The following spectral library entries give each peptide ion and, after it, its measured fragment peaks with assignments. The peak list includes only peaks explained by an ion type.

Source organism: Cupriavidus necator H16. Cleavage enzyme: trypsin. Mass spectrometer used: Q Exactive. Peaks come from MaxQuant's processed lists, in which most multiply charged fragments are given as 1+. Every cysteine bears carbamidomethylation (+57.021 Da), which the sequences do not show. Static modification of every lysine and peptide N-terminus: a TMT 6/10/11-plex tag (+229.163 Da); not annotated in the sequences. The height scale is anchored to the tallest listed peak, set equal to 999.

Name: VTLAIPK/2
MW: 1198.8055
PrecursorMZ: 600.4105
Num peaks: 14
230.172 732 whole tag
286.177 42 int(TLA)
301.245 182 a1
329.240 215 b1
376.277 245 y1
430.288 137 b2
473.331 764 y2
543.372 161 b3
586.415 97 y3
614.409 366 b4
657.451 73 y4
727.494 221 b5
871.583 91 y6
1199.817 999 precursor
Probability correct: 0.99

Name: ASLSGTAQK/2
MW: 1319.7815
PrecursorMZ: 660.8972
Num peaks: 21
230.172 326 whole tag
273.214 53 a1
301.209 81 b1
360.246 17 a2
376.278 106 y1
388.241 92 b2
473.332 38 a3
501.326 44 b3
504.336 41 y2
575.374 44 y3
588.358 40 b4
645.381 21 b5
718.433 17 a6
733.444 44 y5
746.427 49 b6
817.465 33 b7
820.477 74 y6
933.561 26 y7
945.523 28 b8
1020.592 59 y8
1320.796 999 precursor
Probability correct: 0.99

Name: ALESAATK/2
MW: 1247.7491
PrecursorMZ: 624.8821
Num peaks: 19
230.172 292 whole tag
273.214 58 a1
301.209 114 b1
376.278 124 y1
386.298 18 a2
414.293 61 b2
477.325 48 y2
543.336 65 b3
548.363 35 y3
615.874 30 precursor-H2O++
619.401 27 y4
630.367 41 b4
701.405 46 b5
706.431 59 y5
772.441 43 b6
835.476 35 y6
873.487 25 b7
948.559 42 y7
1248.762 999 precursor
Probability correct: 0.99

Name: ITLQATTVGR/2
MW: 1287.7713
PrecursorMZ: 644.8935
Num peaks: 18
101.072 21 imm Q
112.088 40 imm R-NH3
158.093 48 y1-NH3
175.120 147 y1
215.115 30 y2-NH3
230.172 370 whole tag
232.142 24 y2
315.261 98 a1
343.257 102 b1
444.304 47 b2
557.389 38 b3
685.451 77 b4
732.402 27 y7
756.486 48 b5
845.490 27 y8
940.571 52 b7-H2O
946.535 130 y9
1288.785 999 precursor
Probability correct: 0.99

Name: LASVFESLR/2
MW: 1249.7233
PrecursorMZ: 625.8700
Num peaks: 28
102.056 37 imm E
112.088 36 imm R-NH3
120.082 149 imm F
158.094 74 y1-NH3
173.130 49 int(SL-CO)
175.120 310 y1
201.125 30 int(SL)
230.172 367 whole tag
271.178 37 y2-NH3
277.120 31 int(FE)
288.205 28 y2
315.261 78 a1
343.256 116 b1
358.210 30 y3-NH3
375.237 121 y3
414.294 69 b2
501.326 107 b3
572.400 34 a4
582.384 28 b4-H2O
600.394 161 b4
651.349 29 y5
747.463 110 b5
837.448 58 y7
876.506 108 b6
908.486 138 y8
945.527 40 b7-H2O
963.538 71 b7
1250.737 999 precursor
Probability correct: 0.99

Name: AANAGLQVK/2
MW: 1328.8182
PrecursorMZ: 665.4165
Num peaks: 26
230.171 263 whole tag
273.213 69 a1
301.209 117 b1
344.251 27 a2
372.246 74 b2
376.277 147 y1
458.294 22 a3
475.346 70 y2
486.289 96 b3
529.331 30 a4
557.326 56 b4
586.380 13 y3-NH3
603.404 57 y3
614.347 89 b5
656.411 13 precursor-H2O++
699.435 33 a6
716.487 22 y4
727.431 70 b6
773.509 63 y5
827.493 16 a7
844.546 44 y6
855.489 115 b7
954.557 48 b8
958.589 43 y7
1029.626 55 y8
1329.828 999 precursor
Probability correct: 0.99